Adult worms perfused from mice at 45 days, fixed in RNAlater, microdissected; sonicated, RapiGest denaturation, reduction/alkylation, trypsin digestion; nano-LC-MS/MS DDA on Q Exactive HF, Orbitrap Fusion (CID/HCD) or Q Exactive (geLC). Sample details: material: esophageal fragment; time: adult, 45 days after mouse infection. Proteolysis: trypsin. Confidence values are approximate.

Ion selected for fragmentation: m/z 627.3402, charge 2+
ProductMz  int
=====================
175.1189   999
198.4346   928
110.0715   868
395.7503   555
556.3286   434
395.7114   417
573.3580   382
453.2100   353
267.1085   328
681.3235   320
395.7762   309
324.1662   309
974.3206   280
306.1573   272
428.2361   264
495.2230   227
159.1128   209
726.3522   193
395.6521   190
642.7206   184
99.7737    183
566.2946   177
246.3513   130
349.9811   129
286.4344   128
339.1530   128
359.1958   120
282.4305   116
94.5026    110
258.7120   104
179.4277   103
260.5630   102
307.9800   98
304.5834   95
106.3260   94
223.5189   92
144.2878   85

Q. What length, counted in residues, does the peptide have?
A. Residues: 10.

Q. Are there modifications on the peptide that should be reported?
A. No.

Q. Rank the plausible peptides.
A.
#1 SVHEIDKNRR 99%

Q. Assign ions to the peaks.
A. 110.0715 (immonium H), 159.1128 (a_2), 175.1189 (y_1), 267.1085 (internal HE), 306.1573 (b_3-H2O), 324.1662 (b_3), 428.2361 (y_3-NH3), 453.2100 (b_4), 495.2230 (internal HEID), 556.3286 (y_4-NH3), 566.2946 (b_5), 573.3580 (y_4), 681.3235 (b_6)

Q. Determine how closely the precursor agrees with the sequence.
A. Theoretical m/z 627.3391; mass error +1.8 ppm.

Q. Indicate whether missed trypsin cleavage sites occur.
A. Cleavage did not occur after K7 and R9; the total is 2.